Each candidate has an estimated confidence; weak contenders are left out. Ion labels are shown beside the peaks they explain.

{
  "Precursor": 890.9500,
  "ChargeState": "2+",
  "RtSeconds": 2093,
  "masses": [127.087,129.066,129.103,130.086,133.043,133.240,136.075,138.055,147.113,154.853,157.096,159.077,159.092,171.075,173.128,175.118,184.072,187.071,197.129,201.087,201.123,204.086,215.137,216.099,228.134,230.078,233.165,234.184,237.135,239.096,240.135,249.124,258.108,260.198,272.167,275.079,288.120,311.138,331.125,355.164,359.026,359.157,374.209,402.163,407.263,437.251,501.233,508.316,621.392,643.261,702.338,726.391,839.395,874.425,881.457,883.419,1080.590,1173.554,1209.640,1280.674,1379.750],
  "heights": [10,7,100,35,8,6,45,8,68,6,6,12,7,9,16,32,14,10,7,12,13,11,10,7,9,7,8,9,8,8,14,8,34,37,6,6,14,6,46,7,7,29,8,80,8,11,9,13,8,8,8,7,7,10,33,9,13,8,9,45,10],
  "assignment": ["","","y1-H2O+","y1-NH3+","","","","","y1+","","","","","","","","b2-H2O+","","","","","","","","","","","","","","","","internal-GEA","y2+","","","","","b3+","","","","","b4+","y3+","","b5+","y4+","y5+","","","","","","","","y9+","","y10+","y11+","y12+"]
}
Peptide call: [Carbamyl]-TGEAVAEKDSEITFIK
ID confidence: 0.99
Formula: C77H125N19O29 | Source protein: Complement C5 (C5, P01031) | Location: 1587-1602 | Residues whose order the peaks leave open: T1-E3, K8-E11

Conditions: Sample: Homo sapiens. Sample details: material: lung tissue; clinical group: lung squamous cell carcinoma tumor; method: label-free LC-MS/MS, Q Exactive, basic reversed-phase fractionation; fraction: bRPLC fraction 03. The peptides result from digestion with trypsin. Fragmentation method: HCD.